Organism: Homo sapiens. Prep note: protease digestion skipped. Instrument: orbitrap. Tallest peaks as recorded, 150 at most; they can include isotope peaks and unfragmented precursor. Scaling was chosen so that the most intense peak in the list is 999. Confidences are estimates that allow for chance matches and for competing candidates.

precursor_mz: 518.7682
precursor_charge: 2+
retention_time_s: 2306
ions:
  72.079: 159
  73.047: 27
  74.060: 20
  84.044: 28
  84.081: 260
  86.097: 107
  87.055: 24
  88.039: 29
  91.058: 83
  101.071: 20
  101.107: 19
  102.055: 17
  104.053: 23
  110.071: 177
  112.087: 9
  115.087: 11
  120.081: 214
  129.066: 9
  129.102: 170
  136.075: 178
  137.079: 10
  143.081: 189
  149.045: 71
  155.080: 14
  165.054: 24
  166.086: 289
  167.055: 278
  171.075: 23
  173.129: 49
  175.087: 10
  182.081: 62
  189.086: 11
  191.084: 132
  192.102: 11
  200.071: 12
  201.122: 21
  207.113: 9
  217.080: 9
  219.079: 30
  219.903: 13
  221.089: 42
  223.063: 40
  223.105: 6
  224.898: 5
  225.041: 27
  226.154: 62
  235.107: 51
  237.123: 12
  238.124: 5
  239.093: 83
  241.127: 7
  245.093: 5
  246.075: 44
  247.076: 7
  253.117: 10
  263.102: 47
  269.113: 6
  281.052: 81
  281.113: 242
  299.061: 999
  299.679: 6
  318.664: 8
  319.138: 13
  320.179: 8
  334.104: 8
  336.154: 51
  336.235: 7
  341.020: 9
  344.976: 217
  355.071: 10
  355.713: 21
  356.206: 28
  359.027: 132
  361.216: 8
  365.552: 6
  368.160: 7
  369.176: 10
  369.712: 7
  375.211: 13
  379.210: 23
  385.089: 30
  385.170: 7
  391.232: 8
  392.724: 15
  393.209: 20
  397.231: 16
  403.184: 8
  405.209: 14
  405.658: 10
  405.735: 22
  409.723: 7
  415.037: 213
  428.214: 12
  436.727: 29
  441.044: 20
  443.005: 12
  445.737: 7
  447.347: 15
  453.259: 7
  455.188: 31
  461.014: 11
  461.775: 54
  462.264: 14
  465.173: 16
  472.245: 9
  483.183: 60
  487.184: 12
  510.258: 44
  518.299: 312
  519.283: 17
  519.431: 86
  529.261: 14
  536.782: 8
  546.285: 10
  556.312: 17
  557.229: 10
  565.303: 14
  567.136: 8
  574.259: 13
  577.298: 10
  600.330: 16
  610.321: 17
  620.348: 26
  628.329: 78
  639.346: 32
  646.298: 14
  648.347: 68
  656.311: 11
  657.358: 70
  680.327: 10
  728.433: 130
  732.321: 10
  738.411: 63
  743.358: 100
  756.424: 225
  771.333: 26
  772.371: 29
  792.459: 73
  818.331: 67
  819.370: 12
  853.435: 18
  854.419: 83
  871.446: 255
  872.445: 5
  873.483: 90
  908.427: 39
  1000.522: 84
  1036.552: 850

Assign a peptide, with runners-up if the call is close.
KPKSDTVDF 0.99

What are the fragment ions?
72.079 -> imm. V | 74.060 -> imm. T | 84.081 -> imm. K-NH3 | 88.039 -> imm. D | 101.107 -> a1 | 120.081 -> imm. F | 166.086 -> y1 | 226.154 -> b2 | 263.102 -> y2-H2O | 281.113 -> y2 | 320.179 -> b6-H2O^2+ | 336.235 -> b3-H2O | 369.712 -> b7-H2O^2+ | 403.184 -> int(SDTV) | 428.214 -> int(PKSD) | 510.258 -> precursor-NH3^2+ | 529.261 -> int(PKSDT) | 556.312 -> b5 | 628.329 -> int(PKSDTV) | 639.346 -> b6-H2O | 657.358 -> b6 | 728.433 -> a7 | 738.411 -> b7-H2O | 756.424 -> b7 | 853.435 -> b8-H2O | 854.419 -> b8-NH3 | 871.446 -> b8 | 872.445 -> b8 iso1 | 908.427 -> y8